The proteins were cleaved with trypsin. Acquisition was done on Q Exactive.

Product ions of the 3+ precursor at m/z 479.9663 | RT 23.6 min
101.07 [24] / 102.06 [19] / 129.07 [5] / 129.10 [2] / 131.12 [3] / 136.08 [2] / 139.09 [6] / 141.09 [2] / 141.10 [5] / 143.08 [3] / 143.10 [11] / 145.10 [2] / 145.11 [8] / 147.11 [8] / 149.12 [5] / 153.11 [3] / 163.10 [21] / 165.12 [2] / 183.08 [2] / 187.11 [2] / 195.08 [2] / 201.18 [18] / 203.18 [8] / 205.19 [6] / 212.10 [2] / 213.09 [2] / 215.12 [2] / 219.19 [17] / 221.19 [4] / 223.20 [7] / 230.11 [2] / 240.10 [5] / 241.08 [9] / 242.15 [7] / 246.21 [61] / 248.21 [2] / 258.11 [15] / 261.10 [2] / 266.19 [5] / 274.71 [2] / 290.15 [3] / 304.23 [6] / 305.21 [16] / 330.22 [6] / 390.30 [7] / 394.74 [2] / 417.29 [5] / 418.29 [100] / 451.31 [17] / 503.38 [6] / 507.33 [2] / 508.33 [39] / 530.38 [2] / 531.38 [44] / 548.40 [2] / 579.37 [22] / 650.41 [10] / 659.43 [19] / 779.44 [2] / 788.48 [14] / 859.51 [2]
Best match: [+304.2054]-LLQEAQK[+304.2054] (low, 50%) or [+304.2054]-LIQEAQK[+304.2054] (low, 50%)
Neutral mass: 1436.877 Da
Peak assignments, assuming the first: 451.31 y1 +K[+304.2054]; 579.37 y2 +Q; 650.41 y3 +A; 418.29 b1 +[+304.2054]-L; 531.38 b2 +L; 659.43 b3 +Q; 788.48 b4 +E; 859.51 b5 +A; 390.30 a1; 503.38 a2; 101.07 imm Q; 102.06 imm E; 305.21 whole tag